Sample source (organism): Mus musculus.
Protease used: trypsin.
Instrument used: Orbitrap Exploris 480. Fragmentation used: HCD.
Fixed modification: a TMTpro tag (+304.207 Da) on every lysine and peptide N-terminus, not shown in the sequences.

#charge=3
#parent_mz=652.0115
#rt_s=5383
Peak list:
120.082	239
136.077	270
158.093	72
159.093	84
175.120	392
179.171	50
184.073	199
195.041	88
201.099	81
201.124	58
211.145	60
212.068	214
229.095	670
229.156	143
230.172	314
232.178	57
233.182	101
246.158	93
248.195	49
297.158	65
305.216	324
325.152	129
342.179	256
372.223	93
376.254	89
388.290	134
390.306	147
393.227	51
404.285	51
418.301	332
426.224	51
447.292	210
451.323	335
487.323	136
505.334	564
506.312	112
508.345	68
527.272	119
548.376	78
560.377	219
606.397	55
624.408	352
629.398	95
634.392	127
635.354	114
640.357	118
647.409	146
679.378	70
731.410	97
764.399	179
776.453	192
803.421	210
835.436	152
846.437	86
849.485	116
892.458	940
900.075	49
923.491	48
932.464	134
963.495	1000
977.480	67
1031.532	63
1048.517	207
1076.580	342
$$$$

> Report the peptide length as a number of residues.
A total of 14 residues.

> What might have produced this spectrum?
AALSEM(+15.99)VEYITHNR - high, 99%

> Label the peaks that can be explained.
imm(Y) 136.077; y(1)-NH3 158.093; y(1) 175.120; whole tag 305.216; b(1) 376.254; y(3) 426.224; b(2) 447.292; y(4) 527.272; b(3) 560.377; b(4)-H2O 629.398; y(5) 640.357; b(4) 647.409; b(5) 776.453; y(6) 803.421; b(6) 923.491; y(7) 932.464; y(8) 1031.532

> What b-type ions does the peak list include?
b1, b2, b3, b4, b5 and b6.

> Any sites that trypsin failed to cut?
Count: 0.